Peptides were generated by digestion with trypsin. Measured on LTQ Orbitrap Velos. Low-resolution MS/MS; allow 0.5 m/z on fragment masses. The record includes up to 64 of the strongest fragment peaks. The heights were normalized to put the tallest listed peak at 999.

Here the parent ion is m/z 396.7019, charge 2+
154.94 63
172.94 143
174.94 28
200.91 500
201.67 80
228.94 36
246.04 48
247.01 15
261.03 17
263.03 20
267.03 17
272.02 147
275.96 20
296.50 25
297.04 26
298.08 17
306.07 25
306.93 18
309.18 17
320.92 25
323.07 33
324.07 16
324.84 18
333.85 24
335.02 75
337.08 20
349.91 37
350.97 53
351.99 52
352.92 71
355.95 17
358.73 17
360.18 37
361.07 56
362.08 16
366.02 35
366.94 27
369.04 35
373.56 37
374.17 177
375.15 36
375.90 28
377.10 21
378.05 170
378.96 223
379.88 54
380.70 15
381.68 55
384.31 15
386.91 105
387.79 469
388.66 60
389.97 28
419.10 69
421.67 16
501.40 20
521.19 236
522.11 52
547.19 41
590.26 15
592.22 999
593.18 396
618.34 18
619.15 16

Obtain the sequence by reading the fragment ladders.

Charge 2+ and m/z 396.7019 put the neutral mass of the precursor at 791.389 Da.

For the y series, read from the C-terminus and start from water plus a proton (19.018):
y1 174.94: +155.92 = R
y2 246.04: +71.10 = A
y3 374.17: +128.13 = K/Q
y4 521.19: +147.02 = F
y5 592.22: +71.03 = A
End of the y ladder to MH+: 200.18 = a gap that may be A + E, or C + P, or L/I + S, or T + V (this step gives no order)

b series, read from the N-terminus, beginning at a proton (1.007):
b2 200.91: +199.90 = a gap that may be A + E, or C + P, or L/I + S, or T + V (this step gives no order)
b3 272.02: +71.11 = A
b4 419.10: +147.08 = F
b5 547.19: +128.09 = K/Q
How far from the last b ion to MH+ minus water? 227.20 = a gap that may be A + R, or K/Q + V, or L/I + N (this step gives no order)

Combined: [199.90 Da]AF(K/Q)AR. These steps give only the mass of each gap.

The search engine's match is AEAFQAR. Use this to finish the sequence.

AE accounts for the 199.90 gap (calc. 200.080).
The peptide's calculated mass is 791.393 Da.

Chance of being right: 98%
Labelled peaks: 592.22 y5, 200.91 b2, 387.79 p-18^2, 593.18 y5 M+1, 521.19 y4, 374.17 y3, 272.02 b3, 172.94 a2, 419.10 b4, 522.11 y4 M+1, 246.04 y2, 547.19 b5, 375.15 y3 M+1, 174.94 y1